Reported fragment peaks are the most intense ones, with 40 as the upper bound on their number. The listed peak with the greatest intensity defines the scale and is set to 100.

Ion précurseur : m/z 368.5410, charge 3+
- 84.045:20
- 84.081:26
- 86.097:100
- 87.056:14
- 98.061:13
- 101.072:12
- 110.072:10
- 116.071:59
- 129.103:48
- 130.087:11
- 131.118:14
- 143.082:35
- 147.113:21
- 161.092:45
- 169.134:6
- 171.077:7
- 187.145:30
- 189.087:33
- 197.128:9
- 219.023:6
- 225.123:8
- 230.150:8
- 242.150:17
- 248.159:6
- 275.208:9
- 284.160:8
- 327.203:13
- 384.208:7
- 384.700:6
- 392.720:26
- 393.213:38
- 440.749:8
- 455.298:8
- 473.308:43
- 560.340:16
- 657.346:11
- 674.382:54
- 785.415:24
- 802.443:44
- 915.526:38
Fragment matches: Q-NH3 immonium (84.045), K-NH3 immonium (84.081), L/I immonium (86.097), N immonium (87.056), Q immonium (101.072), y(1)-H2O+ (129.103), y(1)-NH3+ (130.087), y(1)+ (147.113), a(2)+ (161.092), b(2)-H2O+ (171.077), b(2)+ (189.087), internal TK (230.150), internal IQ (242.150), y(2)+ (275.208), b(3)-H2O+ (284.160), internal PTK (327.203), y(7)-H2O++ (392.720), y(7)-NH3++ (393.213), y(4)-H2O+ (455.298), y(4)+ (473.308), y(5)+ (560.340), y(6)+ (674.382), y(7)-NH3+ (785.415), y(7)+ (802.443), y(8)+ (915.526)
Interpretation: STIQNSPTKK
Estimated confidence: 0.99
Also possible: none
Chemical formula: C46H82N14O17 | Calculated mass: 1102.5982 Da | Intensity explained: 75% | Cleavages seen: 7 of 9 | Measured neutral mass: 1102.601 Da

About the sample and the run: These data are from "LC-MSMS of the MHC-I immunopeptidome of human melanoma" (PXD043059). Taxonomy: Homo sapiens. Recorded for this sample: extract: MHC class I immunoprecipitated peptides. Enzyme: none (no digestion step). The mass spectrometer used for acquisition was orbitrap.